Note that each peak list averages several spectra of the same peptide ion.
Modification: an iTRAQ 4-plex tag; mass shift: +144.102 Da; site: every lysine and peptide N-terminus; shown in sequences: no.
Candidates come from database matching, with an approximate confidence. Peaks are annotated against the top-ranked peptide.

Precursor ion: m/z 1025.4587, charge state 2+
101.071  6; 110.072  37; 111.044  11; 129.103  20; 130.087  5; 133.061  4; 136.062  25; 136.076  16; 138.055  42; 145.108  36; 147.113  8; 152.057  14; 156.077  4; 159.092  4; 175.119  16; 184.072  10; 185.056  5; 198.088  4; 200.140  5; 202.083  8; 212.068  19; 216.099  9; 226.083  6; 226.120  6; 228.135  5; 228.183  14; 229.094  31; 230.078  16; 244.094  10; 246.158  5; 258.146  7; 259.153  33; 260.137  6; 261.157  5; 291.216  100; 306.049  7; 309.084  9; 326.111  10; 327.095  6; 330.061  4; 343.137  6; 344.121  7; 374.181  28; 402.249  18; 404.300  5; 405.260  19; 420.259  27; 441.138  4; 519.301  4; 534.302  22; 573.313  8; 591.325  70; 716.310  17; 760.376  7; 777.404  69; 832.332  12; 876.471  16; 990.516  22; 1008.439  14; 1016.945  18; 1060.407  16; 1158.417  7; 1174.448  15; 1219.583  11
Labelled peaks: 291.216 y1, 420.259 y2, 534.302 y3, 591.325 y4, 777.404 y5, 876.471 y6, 990.516 y7, 1219.583 y9, 259.153 b1, 374.181 b2, 716.310 b5, 1060.407 b8, 1174.448 b9, 402.249 y2-H2O, 573.313 y4-H2O, 760.376 y5-NH3, 1016.945 parent-NH3++, 202.083 int DN-CO, 216.099 int NE-CO, 226.083 int NE-H2O, 229.094 int NN, 230.078 int DN, 244.094 int NE, 343.137 int NNN, 344.121 int DNN, 159.092 W immonium, 145.108 cleaved tag
Rank 1: NDNNNDNDNVWGNEK
Certainty: 0.99
Molecular formula: C77[13C]6H124N26[15N]2O33; Order not fixed by the main ion series: N7-D8

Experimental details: Sample organism: Plasmodium falciparum. Fragmentation technique: HCD.